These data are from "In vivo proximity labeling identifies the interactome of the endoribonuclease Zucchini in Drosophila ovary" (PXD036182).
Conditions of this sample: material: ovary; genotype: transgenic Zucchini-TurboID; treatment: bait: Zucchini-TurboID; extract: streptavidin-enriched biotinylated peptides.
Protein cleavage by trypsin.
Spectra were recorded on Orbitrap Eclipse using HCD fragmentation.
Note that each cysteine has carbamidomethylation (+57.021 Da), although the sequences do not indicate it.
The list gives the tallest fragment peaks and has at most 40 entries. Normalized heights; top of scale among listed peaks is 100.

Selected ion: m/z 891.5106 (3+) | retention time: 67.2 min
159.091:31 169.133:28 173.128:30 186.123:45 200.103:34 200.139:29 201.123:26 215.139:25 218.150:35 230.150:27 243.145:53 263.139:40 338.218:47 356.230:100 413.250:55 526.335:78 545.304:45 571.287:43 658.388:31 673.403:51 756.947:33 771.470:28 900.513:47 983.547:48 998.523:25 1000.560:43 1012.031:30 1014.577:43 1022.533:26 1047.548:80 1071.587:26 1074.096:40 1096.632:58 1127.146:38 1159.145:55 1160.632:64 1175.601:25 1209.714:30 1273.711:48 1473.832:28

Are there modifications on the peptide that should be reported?
Yes, list oxidation on M19.

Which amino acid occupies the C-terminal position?
Residue: lysine (K).

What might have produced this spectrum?
* GGKIGLFGGAGVGKTVLIM(ox)ELINNVAK 0.99

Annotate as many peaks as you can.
{"b4": 356.230, "y9": 1047.548, "b6": 526.335, "y10": 1160.632, "y10-CH4SO": 1096.632, "y23^2": 1159.145, "b5": 413.250, "b3": 243.145, "b7": 673.403, "y11": 1273.711, "y9-CH4SO": 983.547, "b4-H2O": 338.218, "y8": 900.513, "y5": 545.304, "internal GK": 186.123, "y20^2": 1000.560, "b12": 1014.577, "y21^2": 1074.096, "y23-CH4SO^2": 1127.146, "y2": 218.150, "b17^2": 756.947, "y6": 658.388, "y11-CH4SO": 1209.714, "y2-H2O": 200.139, "y13": 1473.832, "y7": 771.470, "internal KT": 230.150, "y2-NH3": 201.123, "b13": 1071.587}

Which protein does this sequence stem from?
ATP synthase subunit beta, mitochondrial (ATPsynbeta, Q05825), residues 176 to 202; it is shared, with other genes numbering 1.

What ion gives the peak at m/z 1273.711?
The signal at m/z 1273.711 corresponds to y11, namely the last 11 residues (LIMELINNVAK), charge 1+.